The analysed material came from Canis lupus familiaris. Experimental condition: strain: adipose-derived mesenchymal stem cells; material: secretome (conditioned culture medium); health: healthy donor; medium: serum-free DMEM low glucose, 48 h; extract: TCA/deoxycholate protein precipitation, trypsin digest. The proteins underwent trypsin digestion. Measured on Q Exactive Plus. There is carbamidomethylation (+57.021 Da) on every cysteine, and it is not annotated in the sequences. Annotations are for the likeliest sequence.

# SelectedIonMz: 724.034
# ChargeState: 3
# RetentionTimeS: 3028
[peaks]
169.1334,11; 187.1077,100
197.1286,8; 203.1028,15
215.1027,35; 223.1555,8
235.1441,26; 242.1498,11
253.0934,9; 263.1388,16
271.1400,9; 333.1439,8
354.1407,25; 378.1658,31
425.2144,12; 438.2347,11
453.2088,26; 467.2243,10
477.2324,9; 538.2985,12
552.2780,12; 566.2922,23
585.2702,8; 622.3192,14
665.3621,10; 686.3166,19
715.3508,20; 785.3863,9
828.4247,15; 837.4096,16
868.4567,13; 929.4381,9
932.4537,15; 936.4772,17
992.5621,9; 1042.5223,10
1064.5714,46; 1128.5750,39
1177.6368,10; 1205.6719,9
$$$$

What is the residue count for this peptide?
Its length is 18 residues.

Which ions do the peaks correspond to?
y3 (438.2347), y4 (585.2702), y5 (686.3166), y6 (785.3863), y7 (932.4537), y9 (1128.5750), b2 (215.1027), b3 (378.1658), b4 (477.2324), b8 (929.4381), b9 (1042.5223), y5-CH4SO (622.3192), y7-CH4SO (868.4567), y9-CH4SO (1064.5714), a2 (187.1077), internal PV-CO (169.1334), internal PV (197.1286), internal VY-CO (235.1441), internal DH (253.0934), internal VY (263.1388), internal TDH (354.1407), internal VTDH (453.2088), internal TDHI (467.2243)

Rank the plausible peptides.
DVYVVTDHIPVFVTM[+15.9949]YQK (99%)

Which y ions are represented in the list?
y3, y4, y5, y6, y7 and y9.